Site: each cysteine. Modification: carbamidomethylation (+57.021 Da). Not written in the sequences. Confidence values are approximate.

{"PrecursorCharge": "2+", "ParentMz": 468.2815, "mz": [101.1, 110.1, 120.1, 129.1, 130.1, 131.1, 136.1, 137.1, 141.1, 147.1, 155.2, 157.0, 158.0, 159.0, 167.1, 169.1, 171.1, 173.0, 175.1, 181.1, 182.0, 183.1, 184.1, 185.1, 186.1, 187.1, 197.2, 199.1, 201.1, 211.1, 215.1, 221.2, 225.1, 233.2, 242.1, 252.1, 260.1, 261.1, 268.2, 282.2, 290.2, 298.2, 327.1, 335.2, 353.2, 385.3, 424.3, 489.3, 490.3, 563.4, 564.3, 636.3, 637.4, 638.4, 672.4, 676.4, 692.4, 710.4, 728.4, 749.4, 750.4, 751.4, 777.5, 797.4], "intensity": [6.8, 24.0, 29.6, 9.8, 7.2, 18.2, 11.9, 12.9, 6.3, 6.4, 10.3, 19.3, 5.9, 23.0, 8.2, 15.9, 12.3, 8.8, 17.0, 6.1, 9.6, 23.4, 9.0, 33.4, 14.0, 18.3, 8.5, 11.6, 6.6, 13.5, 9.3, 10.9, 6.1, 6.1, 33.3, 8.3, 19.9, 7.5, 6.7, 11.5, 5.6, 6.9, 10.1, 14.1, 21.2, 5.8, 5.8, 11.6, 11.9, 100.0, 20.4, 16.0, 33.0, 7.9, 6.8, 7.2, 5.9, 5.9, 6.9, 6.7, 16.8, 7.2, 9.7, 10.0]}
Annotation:
185.1 y1
353.2 y3
563.4 y5
282.2 y5^2
676.4 y6
777.5 y7
159.0 b2
260.1 b3
751.4 b8
167.1 y1-18
335.2 y3-18
141.1 b2-18
242.1 b3-18
131.1 a2
564.3 y5 13C
Assignment: SATLPLPAR[Label:13C(6)15N(4)]
Certainty: secure
Modifications: a heavy SILAC label on R9; Molecular formula: C35[13C]6H72N8[15N]4O12; Monoisotopic mass: 934.5475 Da; Precursor error: +1.0 ppm; Bonds covered: 5 of 8; Protein's organism: Homo sapiens; Precursor neutral mass: 934.548 Da

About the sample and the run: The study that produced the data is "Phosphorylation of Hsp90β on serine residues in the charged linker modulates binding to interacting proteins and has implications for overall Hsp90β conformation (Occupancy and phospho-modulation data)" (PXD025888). The sample was taken from Homo sapiens. Source instrument: Orbitrap Fusion. Fragment tolerance: 0.5 m/z.